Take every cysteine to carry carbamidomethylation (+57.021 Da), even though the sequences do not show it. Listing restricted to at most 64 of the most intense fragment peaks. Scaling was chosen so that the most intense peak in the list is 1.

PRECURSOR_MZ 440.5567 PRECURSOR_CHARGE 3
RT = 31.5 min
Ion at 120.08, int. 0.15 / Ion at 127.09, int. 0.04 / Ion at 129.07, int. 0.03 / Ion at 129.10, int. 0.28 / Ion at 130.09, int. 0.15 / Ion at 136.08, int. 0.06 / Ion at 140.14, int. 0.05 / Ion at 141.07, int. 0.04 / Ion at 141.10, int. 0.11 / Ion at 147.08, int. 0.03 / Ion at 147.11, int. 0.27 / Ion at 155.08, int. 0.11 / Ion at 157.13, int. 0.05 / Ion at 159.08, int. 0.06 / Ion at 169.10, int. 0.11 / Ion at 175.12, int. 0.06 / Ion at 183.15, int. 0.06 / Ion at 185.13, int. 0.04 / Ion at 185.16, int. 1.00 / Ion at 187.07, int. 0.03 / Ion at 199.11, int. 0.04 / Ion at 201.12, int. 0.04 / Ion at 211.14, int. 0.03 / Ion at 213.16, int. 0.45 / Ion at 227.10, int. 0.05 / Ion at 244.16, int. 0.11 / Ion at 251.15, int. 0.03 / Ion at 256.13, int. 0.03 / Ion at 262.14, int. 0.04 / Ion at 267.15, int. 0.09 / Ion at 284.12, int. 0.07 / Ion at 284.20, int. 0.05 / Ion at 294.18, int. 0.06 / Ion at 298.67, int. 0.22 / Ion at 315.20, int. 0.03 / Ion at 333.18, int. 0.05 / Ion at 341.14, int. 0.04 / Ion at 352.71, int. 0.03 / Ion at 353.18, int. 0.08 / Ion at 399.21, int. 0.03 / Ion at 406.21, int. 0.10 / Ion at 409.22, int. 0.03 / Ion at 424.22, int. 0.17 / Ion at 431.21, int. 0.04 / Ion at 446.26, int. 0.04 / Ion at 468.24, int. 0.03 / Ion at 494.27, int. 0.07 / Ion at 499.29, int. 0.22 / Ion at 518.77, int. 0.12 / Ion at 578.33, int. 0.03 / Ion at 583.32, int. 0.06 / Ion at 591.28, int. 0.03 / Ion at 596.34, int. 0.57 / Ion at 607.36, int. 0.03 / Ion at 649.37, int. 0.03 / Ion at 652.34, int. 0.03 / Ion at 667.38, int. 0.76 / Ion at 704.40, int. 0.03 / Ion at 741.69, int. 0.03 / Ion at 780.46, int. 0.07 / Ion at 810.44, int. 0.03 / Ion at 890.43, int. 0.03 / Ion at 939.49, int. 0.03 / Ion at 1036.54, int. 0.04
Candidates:
- PGEPENLHIADK, 99%
Calculated monoisotopic mass: 1318.6517 Da; Error: -2.6 ppm; Share of listed intensity explained: 19%; Cleavages seen: 9 of 11; Taxon: Mus musculus; Measured neutral mass: 1318.648 Da; Residues whose order the peaks leave open: P1-G2, N6-L7
Peak assignments: 127.09 [a2]; 129.10 [y1-H2O]; 130.09 [y1-NH3]; 147.11 [y1]; 155.08 [b2]; 256.13 [a3]; 262.14 [y2]; 284.12 [b3]; 333.18 [y3]; 446.26 [y4]; 518.77 [y9++]; 583.32 [y5]; 810.44 [y7]; 939.49 [y8]; 1036.54 [y9]

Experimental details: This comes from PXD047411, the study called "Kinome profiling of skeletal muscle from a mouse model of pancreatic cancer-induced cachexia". Source species: Mus musculus. The study examines how pancreatic cancer-induced cachexia changes the active kinome of skeletal muscle. Mice received orthotopic pancreatic cancer cells or a sham surgery. Quadriceps muscle was collected when tumour-bearing mice showed cachexia and was profiled by kinase inhibitor bead enrichment and LC-MS/MS. Conditions of this sample: strain: C57BL/6J; material: quadriceps muscle; extract: multiplexed kinase inhibitor bead enrichment. Proteins were cut into peptides with trypsin. Fragmentation by HCD; spectra measured on Q Exactive HF.